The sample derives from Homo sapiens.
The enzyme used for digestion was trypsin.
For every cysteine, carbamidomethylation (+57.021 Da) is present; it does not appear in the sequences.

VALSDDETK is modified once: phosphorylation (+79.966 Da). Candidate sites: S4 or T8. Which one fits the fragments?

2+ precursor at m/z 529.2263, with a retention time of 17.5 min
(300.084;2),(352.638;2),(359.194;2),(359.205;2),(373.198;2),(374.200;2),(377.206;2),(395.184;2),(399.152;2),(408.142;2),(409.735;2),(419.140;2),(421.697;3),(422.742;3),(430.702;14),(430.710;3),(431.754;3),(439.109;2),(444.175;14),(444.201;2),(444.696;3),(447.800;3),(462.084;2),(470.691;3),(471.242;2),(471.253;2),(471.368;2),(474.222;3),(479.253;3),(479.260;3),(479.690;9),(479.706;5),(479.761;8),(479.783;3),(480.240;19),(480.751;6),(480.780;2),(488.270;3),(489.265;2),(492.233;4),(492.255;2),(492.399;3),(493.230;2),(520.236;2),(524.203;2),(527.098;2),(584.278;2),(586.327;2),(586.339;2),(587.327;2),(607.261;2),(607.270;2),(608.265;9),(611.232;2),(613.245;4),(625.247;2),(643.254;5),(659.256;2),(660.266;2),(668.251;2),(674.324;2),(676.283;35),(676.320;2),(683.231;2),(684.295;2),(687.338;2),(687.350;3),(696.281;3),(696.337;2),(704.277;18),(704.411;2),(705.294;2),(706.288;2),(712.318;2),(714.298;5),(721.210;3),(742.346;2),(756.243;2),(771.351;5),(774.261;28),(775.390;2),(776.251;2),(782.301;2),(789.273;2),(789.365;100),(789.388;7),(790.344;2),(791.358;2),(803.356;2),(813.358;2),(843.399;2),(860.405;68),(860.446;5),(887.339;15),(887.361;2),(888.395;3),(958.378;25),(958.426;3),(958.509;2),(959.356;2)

S4 fits y(3) at 377.206, y(4) at 492.233 and y(5) at 607.261; the alternative, T8, fails to. The modification is located at S4, i.e. VALS(ph)DDETK.

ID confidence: 99%
Ion assignments:
y(7)-98: 789.365
y(8)-98: 860.405
y(6)-98: 676.283
y(6): 774.261
y(8): 958.378
p-98^2: 480.240
y(7): 887.339
y(8)-98^2: 430.702
y(7)^2: 444.175
y(8)^2: 479.690
y(4): 492.233
y(8)-18^2: 470.691
y(4)-18: 474.222
y(7)-98^2: 395.184
y(5): 607.261
y(3): 377.206
y(3)-18: 359.194
b(7)-98: 712.318
y(6)-18: 756.243
b(8)-98: 813.358